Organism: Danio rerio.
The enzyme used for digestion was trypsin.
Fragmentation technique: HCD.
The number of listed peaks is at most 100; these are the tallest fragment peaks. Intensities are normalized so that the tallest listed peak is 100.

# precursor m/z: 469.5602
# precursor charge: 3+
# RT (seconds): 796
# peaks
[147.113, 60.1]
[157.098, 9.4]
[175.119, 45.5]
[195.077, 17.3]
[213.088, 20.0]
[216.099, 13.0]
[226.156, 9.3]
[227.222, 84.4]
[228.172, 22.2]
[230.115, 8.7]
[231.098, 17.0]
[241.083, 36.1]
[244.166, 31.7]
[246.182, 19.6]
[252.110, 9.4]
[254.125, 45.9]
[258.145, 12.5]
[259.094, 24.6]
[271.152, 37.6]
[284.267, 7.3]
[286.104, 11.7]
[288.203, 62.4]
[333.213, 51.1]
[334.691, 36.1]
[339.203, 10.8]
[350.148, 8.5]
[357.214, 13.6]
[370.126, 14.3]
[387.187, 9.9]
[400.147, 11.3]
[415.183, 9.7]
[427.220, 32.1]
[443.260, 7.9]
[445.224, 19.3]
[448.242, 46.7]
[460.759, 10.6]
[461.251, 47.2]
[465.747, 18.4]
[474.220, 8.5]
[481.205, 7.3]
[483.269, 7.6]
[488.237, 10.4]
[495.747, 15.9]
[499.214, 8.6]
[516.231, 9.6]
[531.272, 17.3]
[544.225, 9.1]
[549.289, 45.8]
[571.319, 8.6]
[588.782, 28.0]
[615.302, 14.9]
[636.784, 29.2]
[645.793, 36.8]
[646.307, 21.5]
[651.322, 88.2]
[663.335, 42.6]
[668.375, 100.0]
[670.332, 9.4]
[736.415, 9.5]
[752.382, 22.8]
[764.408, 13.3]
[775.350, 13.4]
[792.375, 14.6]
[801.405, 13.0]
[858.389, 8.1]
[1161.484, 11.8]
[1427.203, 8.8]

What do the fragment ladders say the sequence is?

For precursor m/z 469.5602 and charge 3+: neutral mass 1405.659 Da.

We read the y series from the C-terminus, starting from water plus a proton (19.018):
y1 147.113: +128.095 = K
y2 246.182: +99.069 = V
y3 333.213: +87.031 = S
y4 448.242: +115.029 = D
y5 549.289: +101.047 = T
y6 663.335: +114.046 = N
y7 792.375: +129.040 = E
Step from the final y ion to the whole peptide (MH+): 614.29 = a gap, left open

The b series is read from the N-terminus and starts from a proton (1.007):
b2 228.172: +227.165 = a gap, perhaps K + V
b3 357.214: +129.042 = E
b5 615.302: +258.088 = a mass that would fit E + E
b7 858.389: +243.087 = a gap, perhaps D + Q, or E + N, or G + W
b ion 1161.484: +303.095 = a gap, left open
What is left from the last b ion to MH+ less water: 227.17 = a gap, perhaps K + V

What the steps support is {227.165}E{258.088}ENTDSVK; they leave the rest open.

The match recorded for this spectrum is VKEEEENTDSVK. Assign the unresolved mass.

VK accounts for the 227.165 gap (calc. 227.163).
EE accounts for the 258.088 gap (calc. 258.085).
Calculated mass 1405.657 Da; observed 1405.659 Da.

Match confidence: 99%
Peak labels:
y1: 147.11
y2: 246.18
y3: 333.21
y4: 448.24
y5: 549.29
y6: 663.34
y7: 792.38
b2: 228.17
b3: 357.21
b5: 615.30
b7: 858.39
b10: 1161.48
y5-18: 531.27
y6-17: 646.31
y7-17: 775.35
y11-17(2+): 645.79
b3-18: 339.20
KEE internal: 387.19
KEEE internal: 516.23